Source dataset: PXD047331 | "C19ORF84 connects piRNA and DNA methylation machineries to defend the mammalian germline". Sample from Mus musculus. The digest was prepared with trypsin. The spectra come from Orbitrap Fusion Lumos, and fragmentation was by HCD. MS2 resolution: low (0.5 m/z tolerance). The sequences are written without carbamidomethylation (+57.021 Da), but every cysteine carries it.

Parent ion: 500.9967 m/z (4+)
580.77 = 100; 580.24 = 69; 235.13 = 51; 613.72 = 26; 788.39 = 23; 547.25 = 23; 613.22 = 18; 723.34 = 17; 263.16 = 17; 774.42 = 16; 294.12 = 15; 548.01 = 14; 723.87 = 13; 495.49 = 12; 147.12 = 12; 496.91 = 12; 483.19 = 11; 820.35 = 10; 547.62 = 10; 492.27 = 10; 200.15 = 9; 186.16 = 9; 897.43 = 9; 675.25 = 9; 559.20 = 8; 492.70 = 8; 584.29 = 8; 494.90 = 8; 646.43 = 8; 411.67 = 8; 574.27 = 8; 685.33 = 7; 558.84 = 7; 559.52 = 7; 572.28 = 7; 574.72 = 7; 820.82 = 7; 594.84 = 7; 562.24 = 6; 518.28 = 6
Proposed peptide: YVVSGSKDETIHIYDM[Oxidation]K
Chance of being right: 99%
Could also be: none close
Modified residues: oxidation on M16
Precursor error: +0.8 ppm
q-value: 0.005
Taxon: Mus musculus
Measured neutral mass: 1999.958 Da
Fragment matches:
580.77 = 100 [y15^3]; 580.24 = 69 [none]; 235.13 = 51 [a2]; 613.72 = 26 [none]; 788.39 = 23 [none]; 547.25 = 23 [none]; 613.22 = 18 [none]; 723.34 = 17 [none]; 263.16 = 17 [b2]; 774.42 = 16 [none]; 294.12 = 15 [y2]; 548.01 = 14 [none]; 723.87 = 13 [none]; 495.49 = 12 [none]; 147.12 = 12 [y1]; 496.91 = 12 [none]; 483.19 = 11 [b9^2]; 820.35 = 10 [y14^2]; 547.62 = 10 [y14^3]; 492.27 = 10 [none]; 200.15 = 9 [none]; 186.16 = 9 [none]; 897.43 = 9 [none]; 675.25 = 9 [none]; 559.20 = 8 [none]; 492.70 = 8 [none]; 584.29 = 8 [none]; 494.90 = 8 [none]; 646.43 = 8 [none]; 411.67 = 8 [y6^2]; 574.27 = 8 [none]; 685.33 = 7 [y5]; 558.84 = 7 [none]; 559.52 = 7 [none]; 572.28 = 7 [y4]; 574.72 = 7 [none]; 820.82 = 7 [none]; 594.84 = 7 [none]; 562.24 = 6 [none]; 518.28 = 6 [none]